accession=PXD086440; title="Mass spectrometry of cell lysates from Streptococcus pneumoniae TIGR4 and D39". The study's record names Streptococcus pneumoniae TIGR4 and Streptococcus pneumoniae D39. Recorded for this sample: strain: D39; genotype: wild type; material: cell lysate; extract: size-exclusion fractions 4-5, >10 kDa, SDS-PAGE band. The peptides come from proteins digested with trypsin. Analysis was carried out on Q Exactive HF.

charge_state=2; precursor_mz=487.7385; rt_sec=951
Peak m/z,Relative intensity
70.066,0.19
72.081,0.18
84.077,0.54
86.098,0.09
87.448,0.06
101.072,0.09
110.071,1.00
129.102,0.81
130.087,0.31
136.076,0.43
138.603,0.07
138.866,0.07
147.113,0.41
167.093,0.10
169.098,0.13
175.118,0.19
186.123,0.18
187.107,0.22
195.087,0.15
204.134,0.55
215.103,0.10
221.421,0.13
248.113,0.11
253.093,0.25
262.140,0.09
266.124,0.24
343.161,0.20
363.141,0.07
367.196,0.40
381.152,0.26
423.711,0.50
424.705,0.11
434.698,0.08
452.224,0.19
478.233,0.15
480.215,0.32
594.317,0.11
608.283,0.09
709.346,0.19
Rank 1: AGHDVQYGK
How sure: 99%
Not ruled out: none found
Modifications: none | Formula: C42H63N13O14 | Source protein: DNA-directed RNA polymerase subunit beta (rpoB, Q04IK6) | Location: 2-10 | Protein's organism: Streptococcus pneumoniae | Precursor neutral mass: 973.462 Da
Marked peaks:
* 72.081 = Imm-V
* 101.072 = a2
* 110.071 = Imm-H
* 129.102 = y1-H2O
* 130.087 = y1-NH3
* 136.076 = Imm-Y
* 147.113 = y1
* 167.093 = int GH-CO
* 186.123 = y2-H2O
* 187.107 = y2-NH3
* 195.087 = int GH
* 204.134 = y2
* 215.103 = int DV
* 248.113 = b3-H2O
* 253.093 = int HD
* 266.124 = b3
* 343.161 = int DVQ
* 363.141 = b4-H2O
* 367.196 = y3
* 381.152 = b4
* 423.711 = y7^2
* 452.224 = y8^2
* 478.233 = y4-NH3
* 480.215 = b5
* 594.317 = y5
* 608.283 = b6
* 709.346 = y6